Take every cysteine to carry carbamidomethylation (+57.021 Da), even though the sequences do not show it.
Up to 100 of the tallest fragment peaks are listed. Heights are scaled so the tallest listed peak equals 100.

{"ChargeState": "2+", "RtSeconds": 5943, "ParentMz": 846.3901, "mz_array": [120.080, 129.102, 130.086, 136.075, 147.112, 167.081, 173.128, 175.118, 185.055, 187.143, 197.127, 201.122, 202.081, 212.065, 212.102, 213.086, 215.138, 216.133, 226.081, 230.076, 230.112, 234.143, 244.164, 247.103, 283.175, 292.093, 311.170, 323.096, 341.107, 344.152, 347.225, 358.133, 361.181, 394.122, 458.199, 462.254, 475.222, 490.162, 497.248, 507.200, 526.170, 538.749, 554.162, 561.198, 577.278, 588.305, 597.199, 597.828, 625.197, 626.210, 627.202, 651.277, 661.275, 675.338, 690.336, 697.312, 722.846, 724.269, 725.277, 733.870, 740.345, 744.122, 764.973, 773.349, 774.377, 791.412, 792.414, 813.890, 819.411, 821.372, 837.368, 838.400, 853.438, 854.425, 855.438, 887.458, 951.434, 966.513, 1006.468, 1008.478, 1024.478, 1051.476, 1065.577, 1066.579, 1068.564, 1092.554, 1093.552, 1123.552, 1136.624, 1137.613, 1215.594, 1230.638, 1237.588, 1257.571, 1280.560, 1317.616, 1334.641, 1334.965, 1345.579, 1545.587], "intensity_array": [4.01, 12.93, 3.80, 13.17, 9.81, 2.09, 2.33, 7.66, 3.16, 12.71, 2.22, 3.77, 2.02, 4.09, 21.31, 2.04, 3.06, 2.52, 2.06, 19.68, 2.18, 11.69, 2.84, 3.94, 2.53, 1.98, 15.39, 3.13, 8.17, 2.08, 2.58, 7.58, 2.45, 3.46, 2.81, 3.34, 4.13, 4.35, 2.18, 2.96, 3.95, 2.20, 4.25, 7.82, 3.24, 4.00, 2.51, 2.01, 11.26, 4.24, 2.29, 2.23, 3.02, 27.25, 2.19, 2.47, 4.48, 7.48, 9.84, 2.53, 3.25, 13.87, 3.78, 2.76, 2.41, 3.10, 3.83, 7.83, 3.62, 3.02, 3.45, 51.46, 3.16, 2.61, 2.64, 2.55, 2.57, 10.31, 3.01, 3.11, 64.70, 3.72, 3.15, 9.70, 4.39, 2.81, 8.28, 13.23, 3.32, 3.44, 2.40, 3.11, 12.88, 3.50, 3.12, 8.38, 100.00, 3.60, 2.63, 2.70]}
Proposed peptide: DNQPNVWYSLNGER
Certainty: firm, 99%
Elemental formula: C73H106N22O25
Calculated mass: 1690.7699 Da
Error: -2.5 ppm
Intensity explained: 57%
Cleavages seen: 11 of 13
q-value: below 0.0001
Interpreted peaks: 136.075 [imm Y]; 173.128 [internal-SL-28]; 175.118 [y1]; 201.122 [internal-SL]; 202.081 [a2]; 212.065 [b2-18]; 212.102 [internal-PN]; 230.076 [b2]; 311.170 [internal-PNV]; 341.107 [b3-17]; 344.152 [y3-17]; 358.133 [b3]; 361.181 [y3]; 458.199 [y4-17]; 475.222 [y4]; 497.248 [internal-PNVW]; 588.305 [y5]; 675.338 [y6]; 722.846 [y12-18^2]; 821.372 [y7-17]; 838.400 [y7]; 1006.468 [y8-18]; 1024.478 [y8]; 1123.552 [y9]; 1237.588 [y10]; 1317.616 [y11-17]; 1334.641 [y11]

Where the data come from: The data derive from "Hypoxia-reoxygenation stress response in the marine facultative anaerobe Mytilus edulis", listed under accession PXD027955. Derived from Mytilus edulis. Recorded for this sample: material: digestive gland mitochondria; extract: phosphoprotein enrichment; treatment: normoxic control. Proteins were cut into peptides with trypsin. Measured on Q Exactive.